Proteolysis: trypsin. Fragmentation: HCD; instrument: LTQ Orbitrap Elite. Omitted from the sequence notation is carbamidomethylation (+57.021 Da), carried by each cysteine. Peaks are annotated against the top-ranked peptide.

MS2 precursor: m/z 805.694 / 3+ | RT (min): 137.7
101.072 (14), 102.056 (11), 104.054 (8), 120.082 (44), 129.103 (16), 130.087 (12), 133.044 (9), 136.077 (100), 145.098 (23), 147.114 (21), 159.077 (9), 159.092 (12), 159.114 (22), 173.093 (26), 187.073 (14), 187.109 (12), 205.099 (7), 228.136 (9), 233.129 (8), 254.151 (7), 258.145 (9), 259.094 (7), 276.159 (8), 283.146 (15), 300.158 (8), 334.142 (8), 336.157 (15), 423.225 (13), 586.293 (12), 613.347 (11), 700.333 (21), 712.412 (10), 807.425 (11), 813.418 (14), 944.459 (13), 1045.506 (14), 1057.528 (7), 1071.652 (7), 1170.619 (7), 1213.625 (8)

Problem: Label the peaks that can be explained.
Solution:
101.072: Q immonium
102.056: E immonium
104.054: M immonium
120.082: F immonium
129.103: y1-H2O
130.087: y1-NH3
133.044: C(cam) immonium
136.077: Y immonium
145.098: a2
147.114: y1
159.077: internal GE-CO
173.093: b2
187.073: internal GE
205.099: internal FG
228.136: internal IN
258.145: y2-H2O
276.159: y2
300.158: internal GEL
334.142: internal FGE
336.157: b3
423.225: y3
586.293: y4
700.333: y5
813.418: y6
944.459: y7
1045.506: y8

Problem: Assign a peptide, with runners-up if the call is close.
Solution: TAYFGELGENCQTMINYFEK - high, 99%

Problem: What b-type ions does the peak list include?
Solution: b2 and b3.

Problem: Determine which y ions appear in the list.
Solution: y1, y2, y3, y4, y5, y6, y7 and y8.

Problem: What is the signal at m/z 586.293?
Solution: That peak, m/z 586.293, is y4: the last 4 residues (YFEK), charge 1+.